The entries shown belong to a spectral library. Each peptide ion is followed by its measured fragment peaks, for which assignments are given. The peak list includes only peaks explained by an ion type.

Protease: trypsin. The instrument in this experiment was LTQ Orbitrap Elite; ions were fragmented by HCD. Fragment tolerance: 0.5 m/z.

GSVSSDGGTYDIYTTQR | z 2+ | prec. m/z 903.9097
175.10 | 30 = y1
226.15 | 46 = b3-H2O
244.09 | 10 = b3
303.16 | 19 = y2
313.12 | 25 = b4-H2O
331.17 | 28 = b4
404.28 | 52 = y3
505.27 | 56 = y4
506.22 | 11 = y4 M+1
609.32 | 17 = y10(2+)
628.96 | 33 = y11-H2O(2+)
668.39 | 76 = y5
669.33 | 31 = y5 M+1
720.32 | 10 = a9
781.47 | 54 = y6
878.44 | 11 = y7-H2O
895.14 | 14 = parent-H2O(2+)
896.54 | 88 = y7
897.41 | 19 = y7 M+1
1026.59 | 12 = b11
1059.64 | 85 = y8
1060.57 | 31 = y8 M+1
1121.49 | 12 = b12-H2O
1160.68 | 45 = y9
1161.71 | 17 = y9 M+1
1217.62 | 52 = y10
1218.73 | 15 = y10 M+1
1274.66 | 100 = y11
1275.62 | 43 = y11 M+1
1371.65 | 10 = y12-H2O
1389.75 | 52 = y12
1390.67 | 27 = y12 M+1
1476.85 | 52 = y13
1477.77 | 26 = y13 M+1
1563.78 | 33 = y14
1564.68 | 28 = y14 M+1
ID confidence: very high, 99%

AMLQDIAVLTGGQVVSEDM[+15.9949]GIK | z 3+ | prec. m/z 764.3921
175.09 | 18 = a2
203.10 | 26 = b2
316.19 | 9 = b3
317.22 | 11 = y3
464.21 | 13 = y4
541.33 | 10 = b5-H2O
542.30 | 12 = b5-NH3
548.45 | 14 = b11-H2O(2+)
559.26 | 15 = b5
579.38 | 12 = y5
644.38 | 10 = a6
672.37 | 22 = b6
673.38 | 7 = b6 M+1
708.40 | 20 = y6
709.43 | 7 = y6 M+1
725.46 | 15 = y14(2+) or b7-H2O
726.34 | 19 = b7-NH3
727.47 | 10 = b7-NH3 M+1
795.40 | 91 = y7
796.47 | 36 = y7 M+1
842.49 | 39 = b8
843.47 | 21 = b8 M+1
894.49 | 100 = y8
895.46 | 49 = y8 M+1
955.57 | 15 = b9
956.51 | 8 = b9 M+1
993.55 | 35 = y9
994.58 | 17 = y9 M+1
1121.69 | 7 = y10
1178.67 | 9 = y11
1235.69 | 12 = y12
1298.66 | 7 = b13
1336.68 | 11 = y13
ID confidence: very high, 99%

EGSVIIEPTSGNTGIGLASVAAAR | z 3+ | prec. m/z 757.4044
274.11 | 7 = b3
317.21 | 10 = y3
355.19 | 18 = b4-H2O
373.17 | 11 = b4
388.26 | 25 = y4
458.28 | 10 = a5
468.22 | 15 = b5-H2O
486.28 | 23 = b5
487.30 | 26 = y5
488.27 | 6 = y5 M+1
574.41 | 54 = y6
575.39 | 14 = y6 M+1
581.37 | 7 = b6-H2O
599.40 | 14 = b6
634.49 | 7 = b13-H2O(2+)
645.39 | 53 = y7
646.43 | 22 = y7 M+1
700.41 | 9 = a7
710.45 | 16 = b7-H2O
711.42 | 9 = b7-H2O M+1
728.47 | 30 = b15(2+) or b7
772.15 | 37 = y17(2+)
815.54 | 100 = y9
816.52 | 40 = y9 M+1
836.60 | 6 = y18(2+)
928.59 | 10 = y10
985.61 | 28 = y11
986.56 | 18 = y11 M+1
1342.75 | 11 = b14
1343.76 | 9 = b14 M+1
ID confidence: very high, 99%